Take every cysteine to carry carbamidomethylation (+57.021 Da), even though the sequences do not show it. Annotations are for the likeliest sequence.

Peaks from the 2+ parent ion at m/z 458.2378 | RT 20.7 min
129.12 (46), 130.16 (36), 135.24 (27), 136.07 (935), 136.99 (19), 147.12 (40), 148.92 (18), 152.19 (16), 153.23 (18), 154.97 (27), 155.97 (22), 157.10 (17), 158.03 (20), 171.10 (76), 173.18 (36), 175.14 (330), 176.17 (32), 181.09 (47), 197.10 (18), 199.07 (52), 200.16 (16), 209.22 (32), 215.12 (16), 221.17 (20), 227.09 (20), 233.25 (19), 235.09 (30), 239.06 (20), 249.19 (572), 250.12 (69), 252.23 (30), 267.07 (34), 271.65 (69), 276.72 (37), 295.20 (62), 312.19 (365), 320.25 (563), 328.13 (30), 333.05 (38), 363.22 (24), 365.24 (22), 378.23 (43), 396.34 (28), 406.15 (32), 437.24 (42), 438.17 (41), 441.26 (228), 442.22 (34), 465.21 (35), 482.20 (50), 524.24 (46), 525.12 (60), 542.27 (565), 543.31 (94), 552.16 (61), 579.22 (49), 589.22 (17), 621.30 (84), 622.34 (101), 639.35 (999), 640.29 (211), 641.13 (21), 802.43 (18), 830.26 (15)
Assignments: 136.07 imm Y, 158.03 y1-NH3, 175.14 y1, 249.19 a2, 271.65 y4(2+), 295.20 y2-NH3, 312.19 y2, 320.25 y5(2+), 441.26 y3, 442.22 y3 isotope, 524.24 y4-H2O, 542.27 y4, 543.31 y4 isotope, 621.30 y5-H2O, 622.34 y5-NH3, 639.35 y5, 640.29 y5 isotope
Matches:
  LYPTEHR 99%
PTMs: none
Bonds covered: 5 of 6
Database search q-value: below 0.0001
Source protein: UDP-N-acetylglucosamine 1-carboxyvinyltransferase (murA, I7FIQ1)
Species: Mycolicibacterium smegmatis
Precursor neutral mass: 914.461 Da

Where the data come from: Organism of origin: Mycolicibacterium smegmatis. Sample conditions: material: whole cells; medium: Middlebrook 7H9; time: mid-exponential phase (OD600 0.8); genotype: nagA deletion mutant. Digest: trypsin. Acquisition instrument: Orbitrap Fusion. Low-resolution MS/MS; allow 0.5 m/z on fragment masses.